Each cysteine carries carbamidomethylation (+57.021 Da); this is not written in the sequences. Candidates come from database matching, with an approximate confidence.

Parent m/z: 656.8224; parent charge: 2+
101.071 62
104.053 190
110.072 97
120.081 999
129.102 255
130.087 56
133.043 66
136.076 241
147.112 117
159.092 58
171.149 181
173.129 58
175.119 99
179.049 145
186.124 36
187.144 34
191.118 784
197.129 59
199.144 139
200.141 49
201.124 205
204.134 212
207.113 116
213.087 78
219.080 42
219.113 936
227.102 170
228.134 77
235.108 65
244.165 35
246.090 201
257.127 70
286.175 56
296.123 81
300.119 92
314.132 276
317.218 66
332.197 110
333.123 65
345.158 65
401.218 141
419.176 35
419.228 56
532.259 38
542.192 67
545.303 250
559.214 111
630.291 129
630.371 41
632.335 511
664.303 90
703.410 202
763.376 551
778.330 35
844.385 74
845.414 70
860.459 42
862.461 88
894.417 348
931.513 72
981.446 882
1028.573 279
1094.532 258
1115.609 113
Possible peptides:
1. AFLSMMSGGNIGK (0.99)
Elemental formula: C56H93N15O17S2
Precursor mass error: -1.0 ppm
Explained intensity: 65%
Bonds covered: 9 of 12
Taxon: Nematostella vectensis
Order taken from the database: A1-F2, G8-N10
Peak assignments: 147.112 y1, 204.134 y2, 317.218 y3, 545.303 y6, 632.335 y7, 763.376 y8, 894.417 y9, 981.446 y10, 1094.532 y11, 219.113 b2, 332.197 b3, 419.228 b4, 129.102 y1-18, 130.087 y1-17, 186.124 y2-18, 401.218 b4-18, 532.259 b5-18, 191.118 a2, 173.129 int. LS-28, 200.141 int. NI-28, 201.124 int. LS, 219.080 int. SM, 228.134 int. NI, 333.123 int. MSGG, 104.053 imm. M, 120.081 imm. F

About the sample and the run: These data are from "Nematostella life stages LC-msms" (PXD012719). The origin of the sample is Nematostella vectensis. The proteins underwent trypsin digestion. Spectra were acquired on Q Exactive. Note that fragments of known charge are reported as if singly charged.